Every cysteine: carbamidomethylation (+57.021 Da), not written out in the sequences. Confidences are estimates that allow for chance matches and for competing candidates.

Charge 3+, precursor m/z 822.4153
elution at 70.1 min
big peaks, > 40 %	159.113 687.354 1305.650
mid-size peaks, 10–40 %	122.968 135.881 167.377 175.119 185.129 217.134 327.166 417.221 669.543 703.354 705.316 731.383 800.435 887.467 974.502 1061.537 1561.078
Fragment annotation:
y1 +R: 175.119
y3 +QN: 417.221
y6 +GNV: 687.354
y7 +L: 800.435
y8 +S: 887.467
y9 +S: 974.502
y10 +S: 1061.537
y12 +PF: 1305.650
b4-H2O: 327.166
a2: 159.113
Peptide call: SVSASTVLSAQEPFSSSLGNVQNR
Posterior probability: 90%
Modifications: none
Calculated mass: 2464.2194 Da
Precursor error: +1.9 ppm
Bonds covered: 8 of 23
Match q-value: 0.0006
From protein: Dual specificity protein kinase TTK (Ttk, P35761)

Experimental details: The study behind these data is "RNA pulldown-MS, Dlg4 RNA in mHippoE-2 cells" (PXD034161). Sample organism: Mus musculus. The study seeks RNA-binding proteins that prefer m6A-modified RNA, using a biotinylated RNA bait from a known m6A site in the Dlg4 (PSD-95) mRNA 3'-UTR. Lysates of a mouse hippocampal cell line were pulled down with m6A-RNA, unmodified A-RNA or no RNA, and the eluates were compared by proteomics. Biotinylated synthetic RNA baits (A or m6A) on streptavidin-agarose incubated with mHippoE-2 cell lysate, washed at least five times, eluted with free biotin; LC-MS/MS on Q Exactive HF. Recorded for this sample: strain: mHippoE-2; material: hippocampal cell line lysate; extract: RNA pulldown, streptavidin-agarose, biotin elution. The peptides come from proteins digested with trypsin. What were the spectra measured on? Q Exactive HF.